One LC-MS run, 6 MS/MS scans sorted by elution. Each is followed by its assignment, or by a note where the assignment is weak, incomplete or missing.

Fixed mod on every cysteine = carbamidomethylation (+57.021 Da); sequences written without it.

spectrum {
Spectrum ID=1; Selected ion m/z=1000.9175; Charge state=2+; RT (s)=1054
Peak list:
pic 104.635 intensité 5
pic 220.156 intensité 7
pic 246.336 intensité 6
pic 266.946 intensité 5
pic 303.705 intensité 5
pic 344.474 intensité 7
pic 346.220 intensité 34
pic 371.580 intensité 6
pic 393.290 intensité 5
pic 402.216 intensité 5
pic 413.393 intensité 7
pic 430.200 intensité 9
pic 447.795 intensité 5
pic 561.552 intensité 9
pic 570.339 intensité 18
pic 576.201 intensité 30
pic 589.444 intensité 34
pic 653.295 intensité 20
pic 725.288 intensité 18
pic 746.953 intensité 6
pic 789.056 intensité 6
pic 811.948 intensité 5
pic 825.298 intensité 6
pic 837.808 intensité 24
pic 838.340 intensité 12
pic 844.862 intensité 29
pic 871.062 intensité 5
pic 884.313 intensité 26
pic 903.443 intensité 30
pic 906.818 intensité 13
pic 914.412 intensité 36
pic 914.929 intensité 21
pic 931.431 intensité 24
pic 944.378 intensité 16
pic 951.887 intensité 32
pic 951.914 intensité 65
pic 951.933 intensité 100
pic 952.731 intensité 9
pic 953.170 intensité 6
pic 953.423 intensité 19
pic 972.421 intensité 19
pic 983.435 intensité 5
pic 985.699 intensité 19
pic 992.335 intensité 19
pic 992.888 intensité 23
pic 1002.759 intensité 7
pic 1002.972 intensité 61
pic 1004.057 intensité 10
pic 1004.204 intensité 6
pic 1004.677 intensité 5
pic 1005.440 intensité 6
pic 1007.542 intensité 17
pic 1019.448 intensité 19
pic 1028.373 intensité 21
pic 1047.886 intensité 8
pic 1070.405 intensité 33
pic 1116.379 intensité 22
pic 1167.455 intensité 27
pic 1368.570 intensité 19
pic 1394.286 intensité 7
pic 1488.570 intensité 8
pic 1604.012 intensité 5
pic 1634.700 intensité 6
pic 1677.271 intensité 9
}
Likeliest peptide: LPQSSSSESS[+79.9663]PPSPQPT[+79.9663]K, long shot; else LPQSSSSES[+79.9663]SPPSPQPT[+79.9663]K, long shot; else LPQSSSSESS[+79.9663]PPS[+79.9663]PQPTK, long shot; else LPQSSSSES[+79.9663]SPPS[+79.9663]PQPTK, long shot
Same sequence; the site is what is uncertain.
Identified fragments, taking the likeliest candidate: y8 931.431, y13 1488.570, y17 2+ 944.378, b10 1070.405, b11 1167.455, y8-NH3 914.412, b10-H3PO4 972.421, parent-H3PO4 2+ 951.933

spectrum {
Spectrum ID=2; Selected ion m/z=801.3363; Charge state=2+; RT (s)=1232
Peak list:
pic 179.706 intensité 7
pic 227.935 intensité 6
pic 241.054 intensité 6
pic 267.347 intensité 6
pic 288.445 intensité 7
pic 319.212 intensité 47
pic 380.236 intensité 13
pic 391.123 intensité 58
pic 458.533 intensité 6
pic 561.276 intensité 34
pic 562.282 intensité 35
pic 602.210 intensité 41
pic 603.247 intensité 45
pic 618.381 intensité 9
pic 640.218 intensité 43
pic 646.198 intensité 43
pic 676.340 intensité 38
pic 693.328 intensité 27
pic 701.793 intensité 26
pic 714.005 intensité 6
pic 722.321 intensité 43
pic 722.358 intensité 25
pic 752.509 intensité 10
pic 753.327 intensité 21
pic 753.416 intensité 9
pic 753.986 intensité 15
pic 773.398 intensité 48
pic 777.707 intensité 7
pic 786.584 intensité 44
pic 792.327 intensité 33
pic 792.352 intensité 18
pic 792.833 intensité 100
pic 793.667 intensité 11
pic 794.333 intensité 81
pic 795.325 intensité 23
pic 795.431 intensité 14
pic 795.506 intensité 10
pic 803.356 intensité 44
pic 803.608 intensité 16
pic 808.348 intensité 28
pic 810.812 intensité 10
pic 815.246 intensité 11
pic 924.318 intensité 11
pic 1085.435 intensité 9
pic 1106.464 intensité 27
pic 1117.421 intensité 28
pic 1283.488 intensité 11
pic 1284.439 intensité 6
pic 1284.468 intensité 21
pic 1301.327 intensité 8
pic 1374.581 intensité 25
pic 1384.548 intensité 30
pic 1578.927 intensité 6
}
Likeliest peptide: AQTY[+79.9663]HLDMNETAK, near certain
Identified fragments: y5 562.282, y6 693.328, y7 808.348, y11 2+ 701.793, b6 794.333, b10 1283.488, b11 1384.548, parent-H2O 2+ 792.327, parent-NH3 2+ 792.833

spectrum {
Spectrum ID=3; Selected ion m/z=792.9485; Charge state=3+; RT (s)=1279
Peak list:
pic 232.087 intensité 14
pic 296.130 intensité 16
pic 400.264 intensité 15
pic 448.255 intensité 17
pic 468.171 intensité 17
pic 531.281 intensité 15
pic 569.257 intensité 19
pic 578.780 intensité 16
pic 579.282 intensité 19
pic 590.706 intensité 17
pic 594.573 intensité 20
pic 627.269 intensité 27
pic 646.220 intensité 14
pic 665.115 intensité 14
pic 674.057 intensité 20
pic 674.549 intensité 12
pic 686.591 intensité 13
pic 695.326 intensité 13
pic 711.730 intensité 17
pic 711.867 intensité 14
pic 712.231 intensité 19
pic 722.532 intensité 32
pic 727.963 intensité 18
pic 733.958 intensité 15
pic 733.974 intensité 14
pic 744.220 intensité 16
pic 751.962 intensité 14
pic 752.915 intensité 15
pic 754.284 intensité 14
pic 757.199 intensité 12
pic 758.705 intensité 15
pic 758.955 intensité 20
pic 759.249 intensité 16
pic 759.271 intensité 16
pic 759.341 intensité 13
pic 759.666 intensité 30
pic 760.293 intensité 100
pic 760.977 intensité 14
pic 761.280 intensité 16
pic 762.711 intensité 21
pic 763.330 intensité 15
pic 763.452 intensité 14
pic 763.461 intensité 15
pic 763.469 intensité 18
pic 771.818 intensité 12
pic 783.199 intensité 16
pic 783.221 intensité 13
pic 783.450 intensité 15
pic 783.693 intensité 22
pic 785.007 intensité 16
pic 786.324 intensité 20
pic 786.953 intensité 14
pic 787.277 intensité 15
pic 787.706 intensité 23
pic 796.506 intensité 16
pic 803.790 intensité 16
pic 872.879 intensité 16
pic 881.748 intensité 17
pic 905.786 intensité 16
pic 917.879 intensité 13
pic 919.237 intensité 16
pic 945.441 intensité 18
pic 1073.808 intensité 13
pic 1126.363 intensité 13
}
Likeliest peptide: HSCS[+79.9663]PMGDGDPEAMEES[+79.9663]PRK, toss-up; else HS[+79.9663]CSPMGDGDPEAMEES[+79.9663]PRK, long shot
Same sequence; the site is what is uncertain.
Identified fragments, taking the likeliest candidate: y3 400.264, y10 2+ 627.269, b16 2+ 905.786, parent-H3PO4 3+ 760.293, parent-H2O 3+ 786.953, parent-NH3 3+ 787.277

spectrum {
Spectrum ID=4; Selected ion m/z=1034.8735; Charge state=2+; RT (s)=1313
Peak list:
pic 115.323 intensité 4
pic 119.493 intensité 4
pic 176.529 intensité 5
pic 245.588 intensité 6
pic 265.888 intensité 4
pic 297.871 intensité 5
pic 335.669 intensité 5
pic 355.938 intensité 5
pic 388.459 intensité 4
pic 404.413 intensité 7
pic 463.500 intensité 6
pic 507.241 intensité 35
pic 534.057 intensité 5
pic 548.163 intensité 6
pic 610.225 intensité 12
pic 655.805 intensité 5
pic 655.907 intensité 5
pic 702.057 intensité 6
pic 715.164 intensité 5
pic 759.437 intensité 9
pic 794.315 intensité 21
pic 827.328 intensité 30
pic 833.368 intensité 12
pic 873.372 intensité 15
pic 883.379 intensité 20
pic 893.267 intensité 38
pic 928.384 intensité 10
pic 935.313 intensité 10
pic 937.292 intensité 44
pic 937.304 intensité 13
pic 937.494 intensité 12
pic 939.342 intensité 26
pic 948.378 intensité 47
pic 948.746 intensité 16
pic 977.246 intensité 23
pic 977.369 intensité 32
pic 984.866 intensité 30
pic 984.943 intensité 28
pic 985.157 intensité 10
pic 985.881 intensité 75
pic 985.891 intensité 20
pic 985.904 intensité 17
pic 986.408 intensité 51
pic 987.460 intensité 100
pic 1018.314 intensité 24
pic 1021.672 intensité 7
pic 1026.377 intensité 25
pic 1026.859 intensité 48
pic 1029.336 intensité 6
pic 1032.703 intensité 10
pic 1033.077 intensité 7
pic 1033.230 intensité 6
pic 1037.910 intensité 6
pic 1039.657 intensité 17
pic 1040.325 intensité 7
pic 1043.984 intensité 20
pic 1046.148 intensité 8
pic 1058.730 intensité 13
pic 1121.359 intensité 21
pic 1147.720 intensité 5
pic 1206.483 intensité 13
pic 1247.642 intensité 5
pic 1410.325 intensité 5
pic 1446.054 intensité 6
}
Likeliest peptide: NKAS[+79.9663]ESS[+79.9663]EQDYYSNMR, toss-up; else NKAS[+79.9663]ES[+79.9663]SEQDYYSNMR, long shot
Same sequence; the site is what is uncertain.
Identified fragments, taking the likeliest candidate: y4 507.241, y6 833.368, y7 948.378, b5 610.225, b9 1121.359, parent-H3PO4 2+ 985.881, parent-NH3 2+ 1026.377

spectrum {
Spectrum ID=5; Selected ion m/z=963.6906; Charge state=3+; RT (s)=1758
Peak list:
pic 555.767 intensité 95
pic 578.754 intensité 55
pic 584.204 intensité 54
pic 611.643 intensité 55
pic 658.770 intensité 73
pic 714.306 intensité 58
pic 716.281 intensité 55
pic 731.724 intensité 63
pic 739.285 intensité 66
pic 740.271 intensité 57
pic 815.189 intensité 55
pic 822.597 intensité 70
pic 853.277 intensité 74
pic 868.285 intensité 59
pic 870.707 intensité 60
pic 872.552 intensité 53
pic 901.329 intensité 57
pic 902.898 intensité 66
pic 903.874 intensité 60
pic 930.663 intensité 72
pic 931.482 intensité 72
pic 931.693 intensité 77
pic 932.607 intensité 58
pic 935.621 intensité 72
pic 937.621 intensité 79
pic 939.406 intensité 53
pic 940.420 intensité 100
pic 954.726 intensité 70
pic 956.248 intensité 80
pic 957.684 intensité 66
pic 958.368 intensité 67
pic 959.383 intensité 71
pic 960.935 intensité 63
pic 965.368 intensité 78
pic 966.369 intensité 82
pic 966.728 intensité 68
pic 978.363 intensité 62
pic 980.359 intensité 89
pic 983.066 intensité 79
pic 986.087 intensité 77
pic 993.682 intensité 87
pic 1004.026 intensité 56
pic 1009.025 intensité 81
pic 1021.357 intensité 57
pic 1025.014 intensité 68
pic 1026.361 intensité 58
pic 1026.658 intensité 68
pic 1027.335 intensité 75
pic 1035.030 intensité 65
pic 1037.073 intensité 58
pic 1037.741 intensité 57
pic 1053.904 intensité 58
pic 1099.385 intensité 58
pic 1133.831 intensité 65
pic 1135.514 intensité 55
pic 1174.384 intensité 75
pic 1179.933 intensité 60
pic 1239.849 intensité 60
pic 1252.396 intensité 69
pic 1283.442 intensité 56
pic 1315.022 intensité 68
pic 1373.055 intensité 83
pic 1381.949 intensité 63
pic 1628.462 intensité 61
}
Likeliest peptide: SKDY[+79.9663]DVY[+79.9663]SDNDICSQESEDNFAK, toss-up; else S[+79.9663]KDYDVY[+79.9663]SDNDICSQESEDNFAK, long shot
Same sequence; the site is what is uncertain.
Identified fragments, taking the likeliest candidate: y8 939.406, y12 2+ 714.306, b11 2+ 731.724, b13 2+ 868.285, parent-H2O 3+ 957.684

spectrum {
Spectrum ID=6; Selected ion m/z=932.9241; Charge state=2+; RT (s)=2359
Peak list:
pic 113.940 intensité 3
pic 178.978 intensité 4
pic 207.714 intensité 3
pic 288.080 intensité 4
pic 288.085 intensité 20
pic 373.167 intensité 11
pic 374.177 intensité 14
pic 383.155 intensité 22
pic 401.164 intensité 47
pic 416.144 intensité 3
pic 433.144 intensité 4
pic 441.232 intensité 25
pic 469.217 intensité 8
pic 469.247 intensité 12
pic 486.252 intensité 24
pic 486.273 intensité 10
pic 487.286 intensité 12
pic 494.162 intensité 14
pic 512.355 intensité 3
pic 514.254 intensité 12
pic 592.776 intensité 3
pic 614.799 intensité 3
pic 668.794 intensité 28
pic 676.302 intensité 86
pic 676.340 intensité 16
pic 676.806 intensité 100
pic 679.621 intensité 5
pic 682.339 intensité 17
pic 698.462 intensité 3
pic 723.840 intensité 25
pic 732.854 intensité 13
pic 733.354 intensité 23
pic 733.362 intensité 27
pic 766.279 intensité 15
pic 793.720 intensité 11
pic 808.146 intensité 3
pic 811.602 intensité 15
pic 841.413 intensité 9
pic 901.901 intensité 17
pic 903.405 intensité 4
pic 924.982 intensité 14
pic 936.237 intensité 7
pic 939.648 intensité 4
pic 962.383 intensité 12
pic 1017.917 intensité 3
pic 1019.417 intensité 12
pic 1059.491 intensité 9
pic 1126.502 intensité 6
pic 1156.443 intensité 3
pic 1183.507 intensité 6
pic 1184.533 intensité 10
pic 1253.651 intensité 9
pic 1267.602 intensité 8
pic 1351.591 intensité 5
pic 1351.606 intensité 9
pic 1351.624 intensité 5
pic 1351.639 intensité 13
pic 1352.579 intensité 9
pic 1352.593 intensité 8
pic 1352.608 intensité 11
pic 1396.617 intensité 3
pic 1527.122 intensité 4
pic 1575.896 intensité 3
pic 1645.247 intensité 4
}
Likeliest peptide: GDDLLPAGTEDY[+79.9663]IHIR, very likely
Identified fragments: y8 1126.502, y9 1183.507, y11 1351.606, y11 2+ 676.302, y12 2+ 732.854, b3 288.085, b4 401.164, b5 514.254, b7 682.339, y12-H2O 2+ 723.840, b4-H2O 383.155, y11 2+ isotope 676.806

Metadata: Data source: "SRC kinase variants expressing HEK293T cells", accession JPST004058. The specimen is from Homo sapiens. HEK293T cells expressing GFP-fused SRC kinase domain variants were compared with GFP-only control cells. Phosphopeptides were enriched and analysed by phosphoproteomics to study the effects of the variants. The sample: strain: HEK293T; material: cell lysate; extract: TiO2 phosphopeptide enrichment. The peptides result from digestion with trypsin.